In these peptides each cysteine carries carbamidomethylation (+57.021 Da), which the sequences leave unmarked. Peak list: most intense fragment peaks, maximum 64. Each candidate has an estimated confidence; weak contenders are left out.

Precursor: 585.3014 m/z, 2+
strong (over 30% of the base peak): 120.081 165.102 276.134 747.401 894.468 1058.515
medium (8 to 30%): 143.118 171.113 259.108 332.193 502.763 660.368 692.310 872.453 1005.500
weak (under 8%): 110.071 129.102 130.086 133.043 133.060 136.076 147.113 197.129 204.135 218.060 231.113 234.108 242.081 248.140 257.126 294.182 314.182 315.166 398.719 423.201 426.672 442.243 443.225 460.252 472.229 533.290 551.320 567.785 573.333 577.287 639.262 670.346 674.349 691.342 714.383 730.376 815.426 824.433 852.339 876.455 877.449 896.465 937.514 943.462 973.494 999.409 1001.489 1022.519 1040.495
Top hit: FQFSSLQQGK (confidence 99%)
Mods: none
Formula: C53H80N14O16
Precursor mass error: +0.5 ppm
Matched intensity: 60%
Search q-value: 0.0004
Source protein: Major facilitator superfamily domain-containing protein 10 (Mfsd10, Q9D2V8)
Protein's organism: Mus musculus
Neutral mass: 1168.588 Da
Order not fixed by the main ion series: none
Labelled peaks: 147.113 [y(1)]; 204.135 [y(2)]; 332.193 [y(3)]; 460.252 [y(4)]; 573.333 [y(5)]; 660.368 [y(6)]; 747.401 [y(7)]; 894.468 [y(8)]; 1022.519 [y(9)]; 276.134 [b(2)]; 423.201 [b(3)]; 129.102 [y(1)-H2O]; 130.086 [y(1)-NH3]; 314.182 [y(3)-H2O]; 315.166 [y(3)-NH3]; 442.243 [y(4)-H2O]; 443.225 [y(4)-NH3]; 730.376 [y(7)-NH3]; 876.455 [y(8)-H2O]; 877.449 [y(8)-NH3]; 1005.500 [y(9)-NH3]; 502.763 [y(9)-H2O++]; 259.108 [b(2)-NH3]; 248.140 [a(2)]; 257.126 [internal QQ]; 120.081 [F immonium]

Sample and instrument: Origin (species): Mus musculus. The proteins were cleaved with trypsin. Mass spectrometer: Orbitrap Exploris 480. Fragmentation method: HCD.